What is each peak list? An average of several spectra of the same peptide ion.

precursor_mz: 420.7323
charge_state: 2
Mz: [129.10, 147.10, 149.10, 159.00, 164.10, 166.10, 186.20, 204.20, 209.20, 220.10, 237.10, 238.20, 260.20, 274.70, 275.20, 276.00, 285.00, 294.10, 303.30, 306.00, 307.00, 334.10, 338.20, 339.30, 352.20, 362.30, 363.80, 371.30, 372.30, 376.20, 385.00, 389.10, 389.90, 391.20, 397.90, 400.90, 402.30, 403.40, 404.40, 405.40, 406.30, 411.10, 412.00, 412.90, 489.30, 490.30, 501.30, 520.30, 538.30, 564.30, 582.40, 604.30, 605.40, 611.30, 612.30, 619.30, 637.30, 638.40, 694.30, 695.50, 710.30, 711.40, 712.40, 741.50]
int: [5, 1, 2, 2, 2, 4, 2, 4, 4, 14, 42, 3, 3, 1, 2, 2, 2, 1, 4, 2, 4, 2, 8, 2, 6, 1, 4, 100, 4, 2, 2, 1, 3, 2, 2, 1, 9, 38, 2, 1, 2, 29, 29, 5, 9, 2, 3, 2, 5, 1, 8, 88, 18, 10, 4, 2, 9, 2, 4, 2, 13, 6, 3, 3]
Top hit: VHDSVVGK
Estimated probability: 0.99
Monoisotopic mass: 839.4501 Da; Intensity explained: 65%; Bonds covered: 7 of 7; Species: Rattus norvegicus
Fragment assignments:
- y2, 204.20
- y3, 303.30
- y4, 402.30
- y5, 489.30
- y6, 604.30
- y7, 741.50
- y7^2+, 371.30
- b2, 237.10
- b3, 352.20
- b5, 538.30
- b6, 637.30
- b7, 694.30
- y1-18, 129.10
- y2-18, 186.20
- b6-18, 619.30
- a2, 209.20
- b4^2+ or b2-17, 220.10
- p-18^2+, 412.00
- y5 isotope, 490.30
- y6 isotope, 605.40
- b6 isotope, 638.40

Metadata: Taxon: Rattus norvegicus. The data were collected using CID fragmentation. Fragment masses are of low resolution, good to about 0.5 m/z.